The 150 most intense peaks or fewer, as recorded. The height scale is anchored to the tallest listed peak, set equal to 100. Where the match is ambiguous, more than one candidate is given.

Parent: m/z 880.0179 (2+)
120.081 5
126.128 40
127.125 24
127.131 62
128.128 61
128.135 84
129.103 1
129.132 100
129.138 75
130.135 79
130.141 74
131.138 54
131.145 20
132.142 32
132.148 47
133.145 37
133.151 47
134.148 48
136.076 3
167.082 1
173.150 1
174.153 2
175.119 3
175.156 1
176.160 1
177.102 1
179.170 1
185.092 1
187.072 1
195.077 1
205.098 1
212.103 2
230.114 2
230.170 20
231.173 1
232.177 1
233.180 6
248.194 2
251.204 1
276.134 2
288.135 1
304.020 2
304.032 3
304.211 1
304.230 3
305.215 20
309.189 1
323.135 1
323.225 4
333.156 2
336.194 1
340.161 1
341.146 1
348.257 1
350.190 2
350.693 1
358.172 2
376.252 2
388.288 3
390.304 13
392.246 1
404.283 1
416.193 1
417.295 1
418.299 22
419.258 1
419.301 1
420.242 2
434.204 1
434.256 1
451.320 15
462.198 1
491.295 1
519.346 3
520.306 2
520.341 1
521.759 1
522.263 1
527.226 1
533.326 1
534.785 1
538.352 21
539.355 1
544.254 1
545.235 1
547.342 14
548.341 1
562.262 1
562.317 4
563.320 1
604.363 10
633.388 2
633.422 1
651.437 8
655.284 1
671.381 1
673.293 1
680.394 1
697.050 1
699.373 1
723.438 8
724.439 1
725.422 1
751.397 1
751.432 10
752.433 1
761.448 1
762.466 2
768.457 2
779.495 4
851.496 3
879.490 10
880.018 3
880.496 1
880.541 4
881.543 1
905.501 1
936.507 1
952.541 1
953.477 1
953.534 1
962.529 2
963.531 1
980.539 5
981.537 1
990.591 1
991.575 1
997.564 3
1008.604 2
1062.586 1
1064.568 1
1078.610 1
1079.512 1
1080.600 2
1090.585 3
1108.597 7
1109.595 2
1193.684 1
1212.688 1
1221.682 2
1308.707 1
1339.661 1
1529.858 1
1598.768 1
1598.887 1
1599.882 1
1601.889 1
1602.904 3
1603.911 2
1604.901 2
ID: (tmtpro)-LEGFQTQISK(tmtpro) 0.99
Modified residues: a TMTpro tag on the N-terminus and a TMTpro tag on K10
Elemental formula: C67[13C]14H133N15[15N]4O23
Theoretical neutral mass: 1758.0173 Da
Matched intensity: 88%
Bonds covered: 8 of 9
Precursor neutral mass: 1758.021 Da
Residues whose order the peaks leave open: Q5-T6
Fragment assignments: 120.081 [Imm-F]; 126.128 [reporter]; 127.125 [reporter]; 127.131 [reporter]; 128.128 [reporter]; 128.135 [reporter]; 129.132 [reporter]; 129.138 [reporter]; 130.135 [reporter]; 130.141 [reporter]; 131.138 [reporter]; 131.145 [reporter]; 132.142 [reporter]; 132.148 [reporter]; 133.145 [reporter]; 133.151 [reporter]; 134.148 [reporter]; 177.102 [GF-CO internal]; 187.072 [EG internal]; 205.098 [GF internal]; 212.103 [QT-H2O internal]; 230.114 [QT internal]; 276.134 [FQ internal]; 305.215 [whole tag]; 333.156 [GFQ internal]; 340.161 [QTQ-H2O internal]; 358.172 [QTQ internal]; 390.304 [a1]; 418.299 [b1]; 419.301 [b1 iso1]; 434.204 [GFQT internal]; 451.320 [y1]; 462.198 [EGFQ internal]; 519.346 [a2]; 520.341 [y2-H2O]; 538.352 [y2]; 539.355 [y2 iso1]; 547.342 [b2]; 548.341 [b2 iso1]; 604.363 [b3]; 633.422 [y3-H2O]; 651.437 [y3]; 723.438 [a4]; 724.439 [a4 iso1]; 751.432 [b4]; 752.433 [b4 iso1]; 762.466 [y4-NH3]; 779.495 [y4]; 880.018 [precursor^2]; 952.541 [a6]; 962.529 [b6-H2O]; 963.531 [b6-H2O iso1]; 980.539 [b6]; 981.537 [b6 iso1]; 990.591 [y6-H2O]; 991.575 [y6-NH3]; 1008.604 [y6]; 1080.600 [a7]; 1090.585 [b7-H2O]; 1108.597 [b7]; 1109.595 [b7 iso1]; 1193.684 [a8]; 1212.688 [y8]; 1221.682 [b8]; 1308.707 [b9]

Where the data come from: The sample material stems from Rattus norvegicus. Conditions of this sample: strain: Wistar (RjHan:WI), male; material: liver; fraction: 1. For digestion, trypsin was used. Note that the data were acquired on Q Exactive HF with HCD fragmentation.